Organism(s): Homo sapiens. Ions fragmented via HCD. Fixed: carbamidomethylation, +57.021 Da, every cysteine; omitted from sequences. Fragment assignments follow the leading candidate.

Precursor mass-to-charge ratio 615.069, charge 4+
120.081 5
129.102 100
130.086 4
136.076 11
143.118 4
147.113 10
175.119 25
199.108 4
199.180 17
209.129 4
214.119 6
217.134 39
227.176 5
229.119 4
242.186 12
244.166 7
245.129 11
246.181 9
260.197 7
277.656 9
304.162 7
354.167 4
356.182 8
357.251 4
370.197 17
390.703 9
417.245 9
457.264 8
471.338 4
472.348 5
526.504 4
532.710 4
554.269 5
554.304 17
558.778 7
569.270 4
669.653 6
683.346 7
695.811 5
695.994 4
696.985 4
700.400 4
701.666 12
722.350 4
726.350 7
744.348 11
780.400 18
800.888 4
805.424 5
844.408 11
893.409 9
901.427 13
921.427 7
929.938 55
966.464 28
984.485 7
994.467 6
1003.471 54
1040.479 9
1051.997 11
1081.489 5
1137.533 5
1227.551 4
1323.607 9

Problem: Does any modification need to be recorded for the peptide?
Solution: Modified: yes (deamidation on N13).

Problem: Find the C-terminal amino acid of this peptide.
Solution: The residue is arginine (R).

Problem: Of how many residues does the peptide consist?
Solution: It contains 21 residues.

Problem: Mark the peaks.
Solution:
  120.081 Imm-F
  136.076 Imm-Y
  175.119 y1+
  199.180 a2+
  209.129 y3++
  217.134 internal-PF-CO
  227.176 b2+
  242.186 internal-LK
  245.129 internal-PF
  277.656 y4++
  304.162 y2+
  390.703 y6++
  417.245 y3+
  526.504 y18++++
  554.304 y4+
  683.346 y5+
  701.666 y18+++
  744.348 y12++
  780.400 y6+
  800.888 y13++
  844.408 y14++
  901.427 y15++
  921.427 y16-NH3++
  929.938 y16++
  966.464 y8+
  994.467 y17-H2O++
  1003.471 y17++
  1051.997 y18++
  1081.489 y9+

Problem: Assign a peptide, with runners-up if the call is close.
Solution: ILKPFGNSISRYN[Deamidated]GEPEHIER - firm